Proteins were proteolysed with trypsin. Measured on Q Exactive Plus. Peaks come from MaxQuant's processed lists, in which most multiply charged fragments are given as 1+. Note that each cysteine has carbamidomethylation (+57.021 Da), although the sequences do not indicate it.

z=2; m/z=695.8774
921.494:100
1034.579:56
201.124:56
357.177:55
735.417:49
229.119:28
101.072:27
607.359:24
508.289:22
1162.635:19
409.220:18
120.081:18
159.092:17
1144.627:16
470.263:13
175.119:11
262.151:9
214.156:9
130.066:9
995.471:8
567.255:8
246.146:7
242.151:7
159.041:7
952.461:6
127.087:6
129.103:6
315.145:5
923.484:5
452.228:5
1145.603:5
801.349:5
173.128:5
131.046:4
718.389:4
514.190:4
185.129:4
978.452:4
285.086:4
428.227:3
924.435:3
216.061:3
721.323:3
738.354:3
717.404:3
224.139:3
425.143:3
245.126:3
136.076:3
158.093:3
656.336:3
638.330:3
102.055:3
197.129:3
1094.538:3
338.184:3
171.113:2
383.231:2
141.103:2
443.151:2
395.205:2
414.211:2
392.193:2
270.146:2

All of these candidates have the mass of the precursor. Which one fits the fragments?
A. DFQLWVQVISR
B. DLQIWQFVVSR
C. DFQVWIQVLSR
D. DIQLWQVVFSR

Option D. Matches (b and y ions) = 2 for A, 11 for B, 2 for C and 13 for D.

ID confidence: 99%
Peak annotations: 101.072 [immonium Q]; 120.081 [immonium F]; 158.093 [y1-NH3]; 159.092 [immonium W]; 175.119 [y1]; 201.124 [a2]; 214.156 [int(IQ-CO)]; 229.119 [b2]; 242.151 [int(IQ)]; 245.126 [y2-NH3]; 262.151 [y2]; 315.145 [int(WQ)]; 357.177 [b3]; 392.193 [y3-NH3]; 409.220 [y3]; 414.211 [int(WQV)]; 428.227 [int(QLW)]; 470.263 [b4]; 508.289 [y4]; 607.359 [y5]; 638.330 [b5-H2O]; 656.336 [b5]; 717.404 [y6-H2O]; 718.389 [y6-NH3]; 735.417 [y6]; 921.494 [y7]; 1034.579 [y8]; 1144.627 [y9-H2O]; 1145.603 [y9-NH3]; 1162.635 [y9]